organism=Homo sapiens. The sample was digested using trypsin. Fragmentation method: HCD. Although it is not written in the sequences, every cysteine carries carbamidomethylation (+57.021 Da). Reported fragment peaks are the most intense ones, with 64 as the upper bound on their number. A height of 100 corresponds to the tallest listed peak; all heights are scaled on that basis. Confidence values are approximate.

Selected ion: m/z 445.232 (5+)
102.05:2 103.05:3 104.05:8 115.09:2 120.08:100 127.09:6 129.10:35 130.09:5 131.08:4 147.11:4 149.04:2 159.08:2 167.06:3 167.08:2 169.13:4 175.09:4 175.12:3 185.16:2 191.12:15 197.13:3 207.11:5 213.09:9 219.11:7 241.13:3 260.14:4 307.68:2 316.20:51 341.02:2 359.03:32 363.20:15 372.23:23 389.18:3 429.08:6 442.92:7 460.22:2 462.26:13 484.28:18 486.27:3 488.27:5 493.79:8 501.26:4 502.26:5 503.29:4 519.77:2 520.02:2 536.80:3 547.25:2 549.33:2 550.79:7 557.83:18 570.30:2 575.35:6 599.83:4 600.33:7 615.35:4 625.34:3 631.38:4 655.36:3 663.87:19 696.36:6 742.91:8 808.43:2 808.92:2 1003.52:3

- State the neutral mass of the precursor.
  2221.124 Da = 5 × (m/z − 1.00728).

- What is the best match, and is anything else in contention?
  1. FAMKEMGTPDVRIDTRLNK	very high

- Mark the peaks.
  y1 147.11
y2^2 131.08
y5 631.38
y5^2 316.20
y9^2 557.83
y9^3 372.23
y10^2 615.35
y11^2 663.87
y11^3 442.92
y13^2 742.91
y14^2 808.43
b2 219.11
y1-18 129.10
y1-17 130.09
y5-17^2 307.68
y9-17^2 549.33
y11-17^2 655.36
a2 191.12
GT internal 159.08
PD internal 213.09
MK internal 260.14
MKE internal 389.18
AMKE internal 460.22
DVRI internal 484.28
RIDT internal 486.27
PDVRID internal 696.36
immonium E 102.05
immonium M 104.05
immonium F 120.08

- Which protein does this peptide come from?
  Large ribosomal subunit protein eL31 (RPL31, P62899), residues 52 to 70.

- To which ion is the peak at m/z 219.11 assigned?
  The peak at m/z 219.11 is assigned to b2, which represents the first 2 residues (FA), charge 1+.

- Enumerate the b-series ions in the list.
  b2.